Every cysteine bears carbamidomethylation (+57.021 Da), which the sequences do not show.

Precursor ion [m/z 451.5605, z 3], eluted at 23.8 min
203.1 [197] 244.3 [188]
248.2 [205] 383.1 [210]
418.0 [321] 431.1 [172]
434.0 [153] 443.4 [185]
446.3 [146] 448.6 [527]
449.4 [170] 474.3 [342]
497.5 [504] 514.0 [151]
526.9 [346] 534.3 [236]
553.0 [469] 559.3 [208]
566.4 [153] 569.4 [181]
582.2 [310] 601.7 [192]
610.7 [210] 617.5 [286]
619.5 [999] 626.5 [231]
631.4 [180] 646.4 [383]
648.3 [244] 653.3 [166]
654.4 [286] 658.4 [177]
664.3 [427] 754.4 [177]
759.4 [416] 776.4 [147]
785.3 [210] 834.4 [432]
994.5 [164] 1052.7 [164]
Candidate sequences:
  TEEPHIATPETK - 98%
Formula: C58H93N15O22 | Theoretical neutral mass: 1351.6620 Da | Matched intensity: 36% | Cleavages seen: 7 of 11 | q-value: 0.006 | Precursor neutral mass: 1351.660 Da
Interpreted peaks: 248.2: y_2; 474.3: y_4; 646.4: y_6; 759.4: y_7; 448.6: y_8++; 497.5: y_9++; 626.5: y_11++; 418.0: y_11+++; 617.5: y_11-H2O++; 203.1: a_2; 553.0: y_10-H2O++ or b_10++

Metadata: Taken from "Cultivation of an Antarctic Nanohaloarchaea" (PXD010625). The digest was prepared with trypsin. Which instrument? Orbitrap Fusion Lumos. Expect fragment mass errors of up to 0.5 m/z.